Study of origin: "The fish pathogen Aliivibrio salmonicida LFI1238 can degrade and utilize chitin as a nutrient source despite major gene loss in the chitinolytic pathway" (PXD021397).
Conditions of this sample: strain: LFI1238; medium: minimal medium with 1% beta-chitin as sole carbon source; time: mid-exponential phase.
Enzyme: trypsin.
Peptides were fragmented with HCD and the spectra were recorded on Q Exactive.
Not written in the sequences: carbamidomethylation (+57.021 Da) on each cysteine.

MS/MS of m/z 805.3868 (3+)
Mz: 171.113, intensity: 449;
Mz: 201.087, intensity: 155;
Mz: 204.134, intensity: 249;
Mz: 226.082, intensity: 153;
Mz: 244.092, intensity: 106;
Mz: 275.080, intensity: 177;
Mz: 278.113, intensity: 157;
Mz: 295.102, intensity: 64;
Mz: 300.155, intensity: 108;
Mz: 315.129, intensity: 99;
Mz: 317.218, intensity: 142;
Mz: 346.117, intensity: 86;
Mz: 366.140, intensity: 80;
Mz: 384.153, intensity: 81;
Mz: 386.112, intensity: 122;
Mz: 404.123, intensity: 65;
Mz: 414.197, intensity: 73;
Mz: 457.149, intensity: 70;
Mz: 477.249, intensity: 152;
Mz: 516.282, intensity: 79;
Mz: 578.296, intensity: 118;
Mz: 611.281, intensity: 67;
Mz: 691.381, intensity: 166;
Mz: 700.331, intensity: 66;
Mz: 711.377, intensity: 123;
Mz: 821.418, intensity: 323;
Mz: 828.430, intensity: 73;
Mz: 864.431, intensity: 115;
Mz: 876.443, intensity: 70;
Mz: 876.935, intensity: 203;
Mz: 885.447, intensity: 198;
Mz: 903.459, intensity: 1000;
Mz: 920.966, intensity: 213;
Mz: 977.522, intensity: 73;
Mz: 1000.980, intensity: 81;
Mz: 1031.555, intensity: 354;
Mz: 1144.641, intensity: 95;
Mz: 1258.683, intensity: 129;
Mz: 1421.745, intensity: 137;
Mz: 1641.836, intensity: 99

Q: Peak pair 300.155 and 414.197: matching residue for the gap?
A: The distance between the peaks is 114.042, which fits the residue mass of asparagine (N), 114.043.

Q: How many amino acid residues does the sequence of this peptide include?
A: The peptide is 21 residues long.

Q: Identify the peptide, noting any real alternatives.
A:
1) VAENCAQGYYNIKPDLTCLGK, 0.99

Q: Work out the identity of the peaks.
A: 171.113 b(2), 201.087 internal-AE, 204.134 y(2), 226.082 internal-EN-H2O, 244.092 internal-EN, 275.080 internal-NC, 278.113 internal-YN, 300.155 b(3), 315.129 internal-AEN, 317.218 y(3), 346.117 internal-NCA, 384.153 internal-GYY, 386.112 internal-ENC-H2O, 404.123 internal-ENC, 414.197 b(4), 477.249 y(4), 516.282 y(9)(2+), 578.296 y(5), 691.381 y(6), 700.331 internal-PDLTCL, 711.377 y(12)(2+), 821.418 y(14)(2+), 876.443 y(15)-H2O(2+), 876.935 y(15)-NH3(2+), 885.447 y(15)(2+), 903.459 y(8), 920.966 y(16)(2+), 1000.980 y(17)(2+), 1031.555 y(9), 1144.641 y(10), 1258.683 y(11), 1421.745 y(12), 1641.836 y(14)

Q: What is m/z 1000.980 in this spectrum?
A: m/z 1000.980 is identified as y(17)(2+), representing the last 17 residues (CAQGYYNIKPDLTCLGK), charge 2+.

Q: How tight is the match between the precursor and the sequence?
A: The calculated m/z is 805.3875, so the error is -0.8 ppm.

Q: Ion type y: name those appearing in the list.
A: y2, y3, y4, y5, y6, y8, y9, y10, y11, y12, y14, y15, y16 and y17.

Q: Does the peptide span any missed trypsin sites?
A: Missed sites: 0.